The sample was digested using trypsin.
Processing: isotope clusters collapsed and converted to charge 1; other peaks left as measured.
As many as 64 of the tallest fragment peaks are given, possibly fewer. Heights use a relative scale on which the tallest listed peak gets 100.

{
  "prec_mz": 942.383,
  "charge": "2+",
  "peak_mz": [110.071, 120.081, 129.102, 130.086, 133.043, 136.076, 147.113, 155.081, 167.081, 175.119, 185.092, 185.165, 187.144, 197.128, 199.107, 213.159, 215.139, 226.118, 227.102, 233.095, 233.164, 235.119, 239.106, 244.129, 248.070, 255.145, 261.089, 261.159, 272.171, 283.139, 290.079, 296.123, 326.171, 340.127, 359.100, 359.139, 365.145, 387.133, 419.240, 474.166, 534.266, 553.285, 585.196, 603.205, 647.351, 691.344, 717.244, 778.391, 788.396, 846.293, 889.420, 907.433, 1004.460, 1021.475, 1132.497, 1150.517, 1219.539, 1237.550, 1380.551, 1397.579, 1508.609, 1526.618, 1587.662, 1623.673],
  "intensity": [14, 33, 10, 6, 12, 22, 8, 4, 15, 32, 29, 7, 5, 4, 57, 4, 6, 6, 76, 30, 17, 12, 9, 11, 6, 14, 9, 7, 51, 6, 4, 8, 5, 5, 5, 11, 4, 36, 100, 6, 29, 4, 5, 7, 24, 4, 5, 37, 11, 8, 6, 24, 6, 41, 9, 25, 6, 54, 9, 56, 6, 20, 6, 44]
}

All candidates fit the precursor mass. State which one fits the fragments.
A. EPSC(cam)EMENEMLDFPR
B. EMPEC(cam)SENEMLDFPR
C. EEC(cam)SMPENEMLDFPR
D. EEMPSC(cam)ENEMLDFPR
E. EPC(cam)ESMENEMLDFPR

Candidate B.

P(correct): 99%
Peak identities:
- y1, 175.119
- y2, 272.171
- y3, 419.240
- y4, 534.266
- y5, 647.351
- y6, 778.391
- y7, 907.433
- y8, 1021.475
- y9, 1150.517
- y10, 1237.550
- y11, 1397.579
- y12, 1526.618
- y13, 1623.673
- b2, 261.089
- y2-17, 255.145
- y7-18, 889.420
- y9-18, 1132.497
- y10-18, 1219.539
- y11-17, 1380.551
- y12-18, 1508.609
- a2, 233.095
- PE-28 internal, 199.107
- PE internal, 227.102
- C(cam)S internal, 248.070
- EC(cam) internal, 290.079
- PEC(cam) internal, 387.133
- PEC(cam)S internal, 474.166
- PEC(cam)SE internal, 603.205
- Imm-F, 120.081
- Imm-C(cam), 133.043